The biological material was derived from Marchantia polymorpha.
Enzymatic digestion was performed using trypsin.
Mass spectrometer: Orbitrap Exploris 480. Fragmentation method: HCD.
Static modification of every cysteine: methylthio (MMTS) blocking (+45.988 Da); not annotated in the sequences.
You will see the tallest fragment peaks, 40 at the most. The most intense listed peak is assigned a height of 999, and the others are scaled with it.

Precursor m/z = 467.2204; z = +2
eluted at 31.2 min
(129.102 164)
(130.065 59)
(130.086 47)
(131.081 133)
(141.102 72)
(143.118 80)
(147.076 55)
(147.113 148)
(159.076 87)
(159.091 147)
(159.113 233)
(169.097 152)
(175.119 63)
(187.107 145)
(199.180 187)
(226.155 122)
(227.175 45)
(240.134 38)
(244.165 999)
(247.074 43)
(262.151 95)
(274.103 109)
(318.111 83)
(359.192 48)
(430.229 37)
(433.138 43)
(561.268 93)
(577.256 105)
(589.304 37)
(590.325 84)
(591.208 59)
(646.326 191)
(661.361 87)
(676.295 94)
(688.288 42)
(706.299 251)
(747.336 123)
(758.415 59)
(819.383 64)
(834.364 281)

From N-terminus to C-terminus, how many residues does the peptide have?
Its length is 9 residues.

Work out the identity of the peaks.
  147.11 y1
  244.17 y2
  359.19 y3
  430.23 y4
  561.27 y5
  676.30 y6
  747.34 y7
  834.36 y8
  187.11 b2
  129.10 y1-H2O
  130.09 y1-NH3
  226.16 y2-H2O
  169.10 b2-H2O
  240.13 b3-H2O
  159.11 a2
  131.08 int SA-CO
  159.08 int SA
  247.07 int DM
  274.10 int SAD
  318.11 int ADM
  433.14 int DMAD

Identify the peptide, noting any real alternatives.
VSADMADPK (secure, 99%)

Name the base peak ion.
The ion at m/z 244.165 is y2, corresponding to the last 2 residues (PK), charge 1+.